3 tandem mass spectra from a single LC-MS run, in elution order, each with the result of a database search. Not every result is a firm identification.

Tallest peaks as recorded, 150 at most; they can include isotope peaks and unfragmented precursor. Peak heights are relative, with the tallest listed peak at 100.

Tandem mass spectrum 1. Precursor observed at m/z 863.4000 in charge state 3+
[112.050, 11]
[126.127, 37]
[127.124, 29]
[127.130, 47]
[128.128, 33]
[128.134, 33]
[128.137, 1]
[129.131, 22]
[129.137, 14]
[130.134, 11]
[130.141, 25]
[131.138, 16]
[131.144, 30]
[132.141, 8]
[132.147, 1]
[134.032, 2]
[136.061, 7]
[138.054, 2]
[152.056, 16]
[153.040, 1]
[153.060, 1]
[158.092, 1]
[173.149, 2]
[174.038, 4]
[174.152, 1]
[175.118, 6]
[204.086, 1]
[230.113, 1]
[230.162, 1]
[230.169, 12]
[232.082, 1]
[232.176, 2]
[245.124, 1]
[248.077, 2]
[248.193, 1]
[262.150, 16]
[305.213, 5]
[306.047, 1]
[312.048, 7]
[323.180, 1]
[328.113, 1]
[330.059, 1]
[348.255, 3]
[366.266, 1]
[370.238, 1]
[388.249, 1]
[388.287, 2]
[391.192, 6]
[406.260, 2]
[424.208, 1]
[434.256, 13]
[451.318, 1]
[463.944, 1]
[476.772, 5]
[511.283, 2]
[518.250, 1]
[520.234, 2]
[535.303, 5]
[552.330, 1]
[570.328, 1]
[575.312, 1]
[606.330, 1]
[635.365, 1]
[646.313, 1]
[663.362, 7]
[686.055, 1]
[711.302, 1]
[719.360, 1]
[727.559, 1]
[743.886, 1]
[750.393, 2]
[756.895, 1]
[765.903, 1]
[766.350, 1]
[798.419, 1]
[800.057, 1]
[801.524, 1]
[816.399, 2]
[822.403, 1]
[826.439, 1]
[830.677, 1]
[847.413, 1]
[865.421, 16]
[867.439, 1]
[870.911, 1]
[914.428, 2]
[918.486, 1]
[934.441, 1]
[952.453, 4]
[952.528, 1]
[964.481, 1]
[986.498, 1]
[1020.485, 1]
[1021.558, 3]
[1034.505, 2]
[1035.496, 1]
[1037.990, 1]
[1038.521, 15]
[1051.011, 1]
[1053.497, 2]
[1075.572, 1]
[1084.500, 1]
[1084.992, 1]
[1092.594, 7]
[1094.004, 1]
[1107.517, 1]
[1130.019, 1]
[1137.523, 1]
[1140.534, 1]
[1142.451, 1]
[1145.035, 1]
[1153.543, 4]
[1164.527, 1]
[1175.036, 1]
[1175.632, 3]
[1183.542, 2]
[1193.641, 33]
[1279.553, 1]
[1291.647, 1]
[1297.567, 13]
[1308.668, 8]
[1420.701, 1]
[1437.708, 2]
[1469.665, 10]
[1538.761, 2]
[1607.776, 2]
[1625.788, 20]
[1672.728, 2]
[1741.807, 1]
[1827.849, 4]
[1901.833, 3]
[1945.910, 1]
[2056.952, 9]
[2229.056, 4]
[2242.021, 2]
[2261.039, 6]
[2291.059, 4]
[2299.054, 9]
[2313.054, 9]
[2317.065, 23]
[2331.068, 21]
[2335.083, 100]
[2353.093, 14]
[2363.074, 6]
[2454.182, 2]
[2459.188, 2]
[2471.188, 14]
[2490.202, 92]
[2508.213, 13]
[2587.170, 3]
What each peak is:
| m/z | ion |
|---|---|
| 175.118 | y1 +R |
| 262.150 | y2 +S |
| 391.192 | y3 +E |
| 520.234 | y4 +E |
| 952.528 | y5 +K[+304.2071] |
| 476.772 | y5++ |
| 646.313 | y8++ +TAS[+79.9663] |
| 434.256 | b1 +[+304.2071]-E |
| 535.303 | b2 +T |
| 663.362 | b3 +Q |
| 750.393 | b4 +S |
| 865.421 | b5 +D |
| 952.453 | b6 +S |
| 1053.497 | b7 +T |
| 1297.567 | b9 +ED |
| 158.092 | y1-NH3 |
| 245.124 | y2-NH3 |
| 1021.558 | y6-H3PO4 |
| 511.283 | y6-H3PO4++ |
| 1092.594 | y7-H3PO4 |
| 1193.641 | y8-H3PO4 |
| 1308.668 | y9-H3PO4 |
| 1437.708 | y10-H3PO4 |
| 719.360 | y10-H3PO4++ |
| 1538.761 | y11-H3PO4 |
| 1625.788 | y12-H3PO4 |
| 870.911 | y13-H3PO4++ |
| 1827.849 | y14-H3PO4 |
| 914.428 | y14-H3PO4++ |
| 2056.952 | y16-H3PO4 |
| 847.413 | b5-H2O |
| 934.441 | b6-H2O |
| 1164.527 | b8-H2O |
| 1279.553 | b9-H2O |
| 2229.056 | b15-H3PO4 |
| 406.260 | a1 |
| 635.365 | a3 |
| 305.213 | intact tag |
| 126.127 | reporter |
| 127.124 | reporter |
| 127.130 | reporter |
| 128.128 | reporter |
| 128.134 | reporter |
| 128.137 | reporter |
| 129.131 | reporter |
| 129.137 | reporter |
| 130.134 | reporter |
| 130.141 | reporter |
| 131.138 | reporter |
| 131.144 | reporter |
| 132.141 | reporter |
| 132.147 | reporter |
Ranked matches:
1. [+304.2071]-ETQSDSTEDTAS[+79.9663]K[+304.2071]EESR: almost certain, 99%
Error: -0.1 ppm
Matched intensity: 51%
Observed mass: 2587.178 Da
Order taken from the database: E8-D9, T10-S12

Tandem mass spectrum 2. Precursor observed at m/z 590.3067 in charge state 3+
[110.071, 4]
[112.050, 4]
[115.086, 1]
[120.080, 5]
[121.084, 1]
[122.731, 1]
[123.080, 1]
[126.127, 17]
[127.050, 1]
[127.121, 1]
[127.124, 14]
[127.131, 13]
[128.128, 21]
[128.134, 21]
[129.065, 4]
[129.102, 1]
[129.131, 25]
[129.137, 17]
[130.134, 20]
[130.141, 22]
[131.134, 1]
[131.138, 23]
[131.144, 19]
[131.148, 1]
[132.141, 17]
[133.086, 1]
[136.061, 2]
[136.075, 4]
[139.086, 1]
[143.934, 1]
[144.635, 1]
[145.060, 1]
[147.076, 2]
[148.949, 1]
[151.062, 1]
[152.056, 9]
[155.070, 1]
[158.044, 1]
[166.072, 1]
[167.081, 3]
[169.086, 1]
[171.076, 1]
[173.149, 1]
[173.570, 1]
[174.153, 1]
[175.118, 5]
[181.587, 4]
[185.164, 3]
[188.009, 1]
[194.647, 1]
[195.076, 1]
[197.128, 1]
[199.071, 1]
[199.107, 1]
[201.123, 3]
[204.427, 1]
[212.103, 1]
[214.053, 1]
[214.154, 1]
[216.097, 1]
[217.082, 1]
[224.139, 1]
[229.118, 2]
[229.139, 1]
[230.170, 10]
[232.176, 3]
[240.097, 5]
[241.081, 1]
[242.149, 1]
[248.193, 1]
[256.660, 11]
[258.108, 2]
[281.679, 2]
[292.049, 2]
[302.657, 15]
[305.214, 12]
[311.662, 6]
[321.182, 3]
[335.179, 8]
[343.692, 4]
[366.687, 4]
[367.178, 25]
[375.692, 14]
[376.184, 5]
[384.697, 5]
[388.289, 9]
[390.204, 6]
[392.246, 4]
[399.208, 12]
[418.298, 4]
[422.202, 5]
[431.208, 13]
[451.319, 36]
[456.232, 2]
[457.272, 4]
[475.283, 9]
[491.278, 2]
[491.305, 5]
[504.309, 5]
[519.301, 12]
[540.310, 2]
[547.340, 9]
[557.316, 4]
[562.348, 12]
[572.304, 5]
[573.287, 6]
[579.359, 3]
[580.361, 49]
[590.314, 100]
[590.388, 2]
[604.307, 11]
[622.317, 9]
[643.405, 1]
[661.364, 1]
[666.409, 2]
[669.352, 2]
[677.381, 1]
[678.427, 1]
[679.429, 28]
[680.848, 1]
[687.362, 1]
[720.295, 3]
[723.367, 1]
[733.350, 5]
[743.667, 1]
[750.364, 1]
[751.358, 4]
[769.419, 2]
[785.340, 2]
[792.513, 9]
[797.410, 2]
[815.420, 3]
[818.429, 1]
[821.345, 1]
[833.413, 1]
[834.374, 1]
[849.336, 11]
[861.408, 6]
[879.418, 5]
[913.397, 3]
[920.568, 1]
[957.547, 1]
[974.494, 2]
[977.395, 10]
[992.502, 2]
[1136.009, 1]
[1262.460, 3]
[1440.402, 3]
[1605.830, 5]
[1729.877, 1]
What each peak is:
| m/z | ion |
|---|---|
| 451.319 | y1 +K[+304.2071] |
| 580.361 | y2 +E |
| 679.429 | y3 +V |
| 792.513 | y4 +L |
| 920.568 | y5 +Q |
| 392.246 | b1 +[+304.2071]-S |
| 720.295 | b3 +T[+79.9663]M[+15.9949] |
| 849.336 | b4 +E |
| 977.395 | b5 +Q |
| 562.348 | y2-H2O |
| 281.679 | y2-H2O++ |
| 475.283 | b2-H3PO4 |
| 622.317 | b3-H3PO4 |
| 751.358 | b4-H3PO4 |
| 785.340 | b4-CH4SO |
| 879.418 | b5-H3PO4 |
| 913.397 | b5-CH4SO |
| 992.502 | b6-H3PO4 |
| 821.345 | a4 |
| 305.214 | intact tag |
| 126.127 | reporter |
| 127.121 | reporter |
| 127.124 | reporter |
| 127.131 | reporter |
| 128.128 | reporter |
| 128.134 | reporter |
| 129.131 | reporter |
| 129.137 | reporter |
| 130.134 | reporter |
| 130.141 | reporter |
| 131.134 | reporter |
| 131.138 | reporter |
| 131.144 | reporter |
| 131.148 | reporter |
| 132.141 | reporter |
Ranked matches:
1. [+304.2071]-ST[+79.9663]M[+15.9949]EQLVEK[+304.2071]: almost certain, 98%
Error: +0.4 ppm
Matched intensity: 48%
Observed mass: 1767.898 Da
Order taken from the database: T2-M3

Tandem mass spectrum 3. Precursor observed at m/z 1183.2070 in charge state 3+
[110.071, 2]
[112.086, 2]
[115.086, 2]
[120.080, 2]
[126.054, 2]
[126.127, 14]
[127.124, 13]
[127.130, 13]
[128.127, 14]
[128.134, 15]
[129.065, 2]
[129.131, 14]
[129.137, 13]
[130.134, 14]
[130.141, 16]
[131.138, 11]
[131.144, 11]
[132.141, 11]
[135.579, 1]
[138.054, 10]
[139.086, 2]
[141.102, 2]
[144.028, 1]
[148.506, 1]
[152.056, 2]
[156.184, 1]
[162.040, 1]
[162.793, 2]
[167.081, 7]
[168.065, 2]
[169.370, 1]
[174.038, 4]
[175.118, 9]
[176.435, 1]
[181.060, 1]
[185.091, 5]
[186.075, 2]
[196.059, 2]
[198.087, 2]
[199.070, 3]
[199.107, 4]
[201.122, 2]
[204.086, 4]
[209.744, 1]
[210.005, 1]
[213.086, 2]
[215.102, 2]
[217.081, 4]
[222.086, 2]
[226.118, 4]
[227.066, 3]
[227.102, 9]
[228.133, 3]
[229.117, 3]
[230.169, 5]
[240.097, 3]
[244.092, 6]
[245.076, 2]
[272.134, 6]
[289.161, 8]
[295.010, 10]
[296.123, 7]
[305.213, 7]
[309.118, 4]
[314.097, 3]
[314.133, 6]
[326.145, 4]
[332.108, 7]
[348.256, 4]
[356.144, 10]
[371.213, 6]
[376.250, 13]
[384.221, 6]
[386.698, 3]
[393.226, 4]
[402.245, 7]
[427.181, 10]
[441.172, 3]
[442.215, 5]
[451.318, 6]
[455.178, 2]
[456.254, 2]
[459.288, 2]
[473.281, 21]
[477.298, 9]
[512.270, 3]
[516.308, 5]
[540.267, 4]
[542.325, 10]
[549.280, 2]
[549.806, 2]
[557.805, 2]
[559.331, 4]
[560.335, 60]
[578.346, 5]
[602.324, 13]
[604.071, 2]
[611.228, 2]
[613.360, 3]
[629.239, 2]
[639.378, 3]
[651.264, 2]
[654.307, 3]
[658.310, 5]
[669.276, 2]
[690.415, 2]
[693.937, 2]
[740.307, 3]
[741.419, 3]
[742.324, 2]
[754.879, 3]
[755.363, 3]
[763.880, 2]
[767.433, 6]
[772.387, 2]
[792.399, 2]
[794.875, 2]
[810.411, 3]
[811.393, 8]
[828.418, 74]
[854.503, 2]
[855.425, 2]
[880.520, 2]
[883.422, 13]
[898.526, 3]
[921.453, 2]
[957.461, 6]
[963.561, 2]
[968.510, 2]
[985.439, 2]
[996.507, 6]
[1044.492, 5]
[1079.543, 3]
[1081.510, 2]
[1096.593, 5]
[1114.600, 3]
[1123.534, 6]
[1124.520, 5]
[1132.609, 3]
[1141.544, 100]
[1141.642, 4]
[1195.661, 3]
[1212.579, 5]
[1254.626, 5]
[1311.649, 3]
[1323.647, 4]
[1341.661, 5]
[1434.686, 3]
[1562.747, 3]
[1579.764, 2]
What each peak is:
| m/z | ion |
|---|---|
| 175.118 | y1 +R |
| 289.161 | y2 +N |
| 402.245 | y3 +L |
| 473.281 | y4 +A |
| 602.324 | y5 +E |
| 828.418 | y7 +PE |
| 957.461 | y8 +E |
| 1044.492 | y9 +S |
| 1141.544 | y10 +P |
| 1254.626 | y11 +L |
| 1341.661 | y12 +S |
| 376.250 | b1 +[+304.2071]-A |
| 477.298 | b2 +T |
| 658.310 | b3 +T[+79.9663] |
| 755.363 | b4 +P |
| 883.422 | b5 +Q |
| 996.507 | b6 +L |
| 1212.579 | b8 +TD |
| 1311.649 | b9 +V |
| 272.134 | y2-NH3 |
| 456.254 | y4-NH3 |
| 810.411 | y7-H2O |
| 811.393 | y7-NH3 |
| 1123.534 | y10-H2O |
| 1124.520 | y10-NH3 |
| 1323.647 | y12-H2O |
| 1579.764 | y14-H2O |
| 459.288 | b2-H2O |
| 560.335 | b3-H3PO4 |
| 898.526 | b6-H3PO4 |
| 1079.543 | b7-H2O |
| 1114.600 | b8-H3PO4 |
| 348.256 | a1 |
| 855.425 | a5 |
| 968.510 | a6 |
| 167.081 | int PS-H2O |
| 185.091 | int PS |
| 199.070 | int TD-H2O |
| 199.107 | int EP-CO |
| 201.122 | int SL |
| 215.102 | int DV |
| 217.081 | int TD |
| 226.118 | int PQ |
| 227.066 | int ED-H2O |
| 227.102 | int EP |
| 228.133 | int LN |
| 229.117 | int DL |
| 244.092 | int DQ |
| 245.076 | int ED |
| 296.123 | int PSE-H2O |
| 314.133 | int PSE |
| 356.144 | int EPE |
| 427.181 | int PEEA |
| 540.267 | int PEEAL |
| 654.307 | int PEEALN |
| 112.086 | imm R-NH3 |
| 305.213 | intact tag |
| 126.127 | reporter |
| 127.124 | reporter |
| 127.130 | reporter |
| 128.127 | reporter |
| 128.134 | reporter |
| 129.131 | reporter |
| 129.137 | reporter |
| 130.134 | reporter |
| 130.141 | reporter |
| 131.138 | reporter |
| 131.144 | reporter |
| 132.141 | reporter |
Ranked matches:
1. [+304.2071]-ATT[+79.9663]PQLTDVS[+79.9663]EDLDQQSLPSEPEEALNR: about even, 55%
2. [+304.2071]-ATT[+79.9663]PQLTDVSEDLDQQS[+79.9663]LPSEPEEALNR: about even, 45%
Localization is not certain.
Observed mass: 3546.599 Da

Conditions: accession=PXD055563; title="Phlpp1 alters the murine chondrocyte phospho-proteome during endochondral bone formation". Sample from Mus musculus. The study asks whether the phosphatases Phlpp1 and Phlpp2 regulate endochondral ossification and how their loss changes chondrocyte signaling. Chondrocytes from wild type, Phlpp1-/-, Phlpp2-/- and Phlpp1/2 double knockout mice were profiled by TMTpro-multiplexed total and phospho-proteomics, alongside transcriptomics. Sample conditions: material: chondrocytes; extract: phosphopeptide enriched (Fe-NTA); fraction: 01. Enzymatic digestion was performed using trypsin. The instrument was Orbitrap Fusion Lumos.